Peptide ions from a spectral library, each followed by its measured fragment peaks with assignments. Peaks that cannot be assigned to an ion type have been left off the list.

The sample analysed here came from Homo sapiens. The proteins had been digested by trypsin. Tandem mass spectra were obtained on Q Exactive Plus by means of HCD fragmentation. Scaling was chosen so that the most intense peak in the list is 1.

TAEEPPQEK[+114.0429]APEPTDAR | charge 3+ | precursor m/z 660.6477
775.384 ... 1.00 <y13^2>
785.379 ... 0.75 <y7>
559.284 ... 0.48 <y5>
173.092 ... 0.48 <b2>
246.156 ... 0.46 <y2>
302.135 ... 0.24 <b3>
765.388 ... 0.24 <int PPQEK[+114.0429]A>
856.420 ... 0.22 <y8>
259.093 ... 0.20 <int EE>
726.859 ... 0.15 <y12^2>
199.108 ... 0.12 <int PT>
241.083 ... 0.12 <int EE-H2O>
694.350 ... 0.10 <int PPQEK[+114.0429]>
227.103 ... 0.09 <int EP>
393.193 ... 0.09 <y7^2>
431.177 ... 0.09 <b4>
452.215 ... 0.09 <int EPPQ>
668.337 ... 0.09 <int PQEK[+114.0429]A>
314.135 ... 0.08 <int PTD>
201.087 ... 0.08 <int AE>
688.330 ... 0.07 <y6>
Assignment confidence: 99%

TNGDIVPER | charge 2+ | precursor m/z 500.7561
401.215 ... 1.00 <y3>
785.416 ... 0.99 <y7>
613.367 ... 0.66 <y5>
728.395 ... 0.40 <y6>
216.098 ... 0.35 <b2>
175.119 ... 0.34 <y1>
371.120 ... 0.29 <b4-NH3>
384.188 ... 0.23 <y3-NH3>
172.072 ... 0.12 <int NG>
199.072 ... 0.11 <b2-NH3>
388.145 ... 0.11 <b4>
899.452 ... 0.11 <y8>
882.428 ... 0.09 <y8-NH3>
188.103 ... 0.09 <a2>
Assignment confidence: 99%

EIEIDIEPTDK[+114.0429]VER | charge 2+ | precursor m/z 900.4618
958.497 ... 1.00 <y7>
1087.538 ... 0.54 <y8>
1315.649 ... 0.49 <y10>
215.139 ... 0.42 <a2>
372.177 ... 0.38 <b3>
243.134 ... 0.28 <b2>
1200.629 ... 0.25 <y9>
225.123 ... 0.21 <b2-H2O>
358.162 ... 0.20 <int EID>
354.167 ... 0.19 <b3-H2O>
600.287 ... 0.17 <b5>
645.370 ... 0.15 <y4>
340.151 ... 0.14 <int EID-H2O>
1428.743 ... 0.13 <y11>
582.276 ... 0.12 <b5-H2O>
175.120 ... 0.08 <y1>
471.248 ... 0.08 <int IEID>
1557.780 ... 0.07 <y12>
467.252 ... 0.07 <b4-H2O>
1069.539 ... 0.07 <y8-H2O>
479.754 ... 0.06 <y7^2>
229.119 ... 0.05 <int ID>
201.124 ... 0.04 <int ID-CO>
485.260 ... 0.04 <b4>
304.162 ... 0.04 <y2>
1070.527 ... 0.04 <y8-NH3>
535.269 ... 0.03 <y8-H2O^2>
1298.627 ... 0.03 <y10-NH3>
861.451 ... 0.03 <y6>
Assignment confidence: 99%